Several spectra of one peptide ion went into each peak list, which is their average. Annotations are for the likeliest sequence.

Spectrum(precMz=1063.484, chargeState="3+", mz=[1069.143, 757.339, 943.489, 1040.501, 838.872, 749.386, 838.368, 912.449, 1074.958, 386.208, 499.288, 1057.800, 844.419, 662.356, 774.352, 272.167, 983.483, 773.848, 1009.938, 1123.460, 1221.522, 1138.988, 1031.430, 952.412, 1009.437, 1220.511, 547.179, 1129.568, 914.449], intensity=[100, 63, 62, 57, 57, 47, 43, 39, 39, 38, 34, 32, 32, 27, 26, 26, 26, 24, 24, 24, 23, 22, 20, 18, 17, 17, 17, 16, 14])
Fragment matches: 272.167 is y2 +PR, 386.208 is y3 +N, 499.288 is y4 +I, 662.356 is y5 +Y, 749.386 is y6 +S, 912.449 is y7 +Y, 983.483 is y8 +A, 1040.501 is y9 +G, 757.339 is y13^2+, 1123.460 is y18^2+, 844.419 is b7, 943.489 is b8 +V, 1129.568 is b9 +W, 773.848 is b12^2+ +C(cam)QE, 838.368 is b13^2+ +E, 952.412 is b15^2+ +PM, 1009.437 is b16^2+ +N, 1074.958 is b17^2+ +M, 1138.988 is b19^2+ +GA, 1220.511 is b20^2+ +Y, 1057.800 is precursor-NH3^3+, 547.179 is C(cam)QEE internal, 774.352 is b12^2+ iso1, 838.872 is b13^2+ iso1, 1009.938 is b16^2+ iso1
Match: RYPNAEIVWC(cam)QEEPMNMGAYSYINPR 0.99
Formula: C140H206N38O42S3
Calculated mass: 3187.4314 Da
Intensity explained: 84%
Order not fixed by the main ion series: R1-I7, C10-E12, P14-M15, P25-R26

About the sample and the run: Sampled organism(s): Zea mays. For these spectra the fragmentation method was CID.